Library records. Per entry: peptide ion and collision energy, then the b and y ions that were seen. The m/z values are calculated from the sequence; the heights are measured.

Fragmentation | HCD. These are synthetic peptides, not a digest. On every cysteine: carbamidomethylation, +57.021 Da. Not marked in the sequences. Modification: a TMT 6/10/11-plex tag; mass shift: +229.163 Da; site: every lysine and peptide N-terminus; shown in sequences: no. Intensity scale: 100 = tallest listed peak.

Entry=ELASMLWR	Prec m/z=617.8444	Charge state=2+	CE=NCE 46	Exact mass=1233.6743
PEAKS
175.119 , 74 y1
359.213 , 49 b1
361.198 , 12 y2
472.297 , 35 b2
474.282 , 5 y3
543.334 , 53 b3
605.323 , 4 y4
630.366 , 100 b4
692.355 , 5 y5
761.406 , 21 b5
763.392 , 8 y6
874.491 , 4 b6
876.476 , 13 y7
$$$$

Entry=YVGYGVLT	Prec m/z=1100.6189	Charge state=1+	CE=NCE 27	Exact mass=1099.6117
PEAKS
233.150 , 2 y2
393.234 , 68 b1
492.302 , 100 b2
549.323 , 45 b3
708.393 , 6 y7
712.387 , 52 b4
769.408 , 51 b5
868.477 , 81 b6
981.561 , 30 b7
$$$$

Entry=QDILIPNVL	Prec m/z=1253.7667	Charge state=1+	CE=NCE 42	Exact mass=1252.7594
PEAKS
358.229 , 9 b1
473.256 , 100 b2
586.340 , 30 b3
699.424 , 11 b4
$$$$

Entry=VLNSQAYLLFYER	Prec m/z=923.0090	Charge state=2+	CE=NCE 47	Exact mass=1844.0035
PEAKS
175.119 , 84 y1
304.162 , 10 y2
329.239 , 100 b1
442.323 , 43 b2
467.225 , 10 y3
556.366 , 47 b3
614.293 , 13 y4
643.398 , 26 b4
727.377 , 11 y5
771.456 , 56 b5
840.461 , 6 y6
842.493 , 65 b6
1003.525 , 3 y7
1005.557 , 25 b7
1074.562 , 4 y8
1118.641 , 6 b8
1202.620 , 2 y9
1289.652 , 3 y10
1403.695 , 2 y11
1516.779 , 2 y12
$$$$

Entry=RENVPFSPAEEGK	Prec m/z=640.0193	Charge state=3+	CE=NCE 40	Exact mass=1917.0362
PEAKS
193.639 , 4 b1 2+
217.152 , 1 y2 2+
258.161 , 9 b2 2+
315.182 , 39 b3 2+
364.716 , 21 b4 2+
376.276 , 27 y1
386.271 , 10 b1
413.243 , 74 b5 2+
430.240 , 10 y6 2+
433.297 , 100 y2
486.777 , 35 b6 2+
530.293 , 23 b7 2+
562.340 , 68 y3
578.819 , 11 b8 2+
614.338 , 11 b9 2+
629.357 , 25 b3
678.859 , 5 b10 2+
691.382 , 65 y4
728.425 , 28 b4
743.380 , 2 b11 2+
762.419 , 61 y5
825.478 , 4 b5
859.472 , 57 y6
946.504 , 17 y7
972.546 , 12 b6
1059.578 , 13 b7
1093.573 , 4 y8
1190.625 , 4 y9
1227.668 , 1 b9
1356.711 , 1 b10
$$$$